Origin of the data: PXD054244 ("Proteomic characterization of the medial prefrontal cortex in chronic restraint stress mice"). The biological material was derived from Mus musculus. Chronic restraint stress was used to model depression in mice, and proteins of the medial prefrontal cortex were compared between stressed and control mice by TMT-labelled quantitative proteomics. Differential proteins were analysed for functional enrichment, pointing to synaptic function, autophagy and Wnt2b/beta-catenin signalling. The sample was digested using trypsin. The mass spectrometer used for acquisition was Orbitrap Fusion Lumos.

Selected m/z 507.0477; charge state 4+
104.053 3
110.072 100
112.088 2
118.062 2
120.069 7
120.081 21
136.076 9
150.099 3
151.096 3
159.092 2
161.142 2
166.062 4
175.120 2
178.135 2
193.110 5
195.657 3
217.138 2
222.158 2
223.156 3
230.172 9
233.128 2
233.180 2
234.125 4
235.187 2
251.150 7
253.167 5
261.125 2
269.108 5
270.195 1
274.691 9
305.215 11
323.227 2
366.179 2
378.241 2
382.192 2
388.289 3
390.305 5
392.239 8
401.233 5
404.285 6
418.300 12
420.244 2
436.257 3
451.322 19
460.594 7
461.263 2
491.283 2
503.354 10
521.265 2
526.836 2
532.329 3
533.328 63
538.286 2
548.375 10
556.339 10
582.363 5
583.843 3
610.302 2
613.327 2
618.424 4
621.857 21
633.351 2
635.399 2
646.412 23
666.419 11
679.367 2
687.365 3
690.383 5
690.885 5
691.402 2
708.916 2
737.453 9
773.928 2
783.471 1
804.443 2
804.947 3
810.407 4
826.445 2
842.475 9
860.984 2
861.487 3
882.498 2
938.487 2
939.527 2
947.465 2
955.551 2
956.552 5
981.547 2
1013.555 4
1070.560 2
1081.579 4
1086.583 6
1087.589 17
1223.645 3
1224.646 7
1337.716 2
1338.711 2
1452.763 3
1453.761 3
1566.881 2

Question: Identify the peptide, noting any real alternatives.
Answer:
1. [+304.2071]-IDLHMIRPYMK[+304.2071] (prob. 0.99)

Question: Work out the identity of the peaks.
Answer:
| m/z | ion |
|---|---|
| 451.322 | y(1) |
| 582.363 | y(2) |
| 842.475 | y(4) |
| 556.339 | y(6)++ |
| 621.857 | y(7)++ |
| 690.383 | y(8)++ |
| 460.594 | y(8)+++ |
| 804.443 | y(10)++ |
| 418.300 | b(1) |
| 533.328 | b(2) |
| 646.412 | b(3) |
| 783.471 | b(4) |
| 392.239 | b(4)++ |
| 981.547 | y(5)-NH3 |
| 491.283 | y(5)-NH3++ |
| 583.843 | b(7)-NH3++ |
| 390.305 | a(1) |
| 223.156 | internal LH-CO |
| 233.128 | internal PY-CO |
| 251.150 | internal LH |
| 261.125 | internal PY |
| 269.108 | internal HM |
| 270.195 | internal IR |
| 366.179 | internal DLH |
| 382.192 | internal LHM |
| 401.233 | internal MIR |
| 104.053 | immonium M |
| 110.072 | immonium H |
| 112.088 | immonium R-NH3 |
| 136.076 | immonium Y |
| 305.215 | intact tag |
| 690.885 | y(8)++ isotope |
| 804.947 | y(10)++ isotope |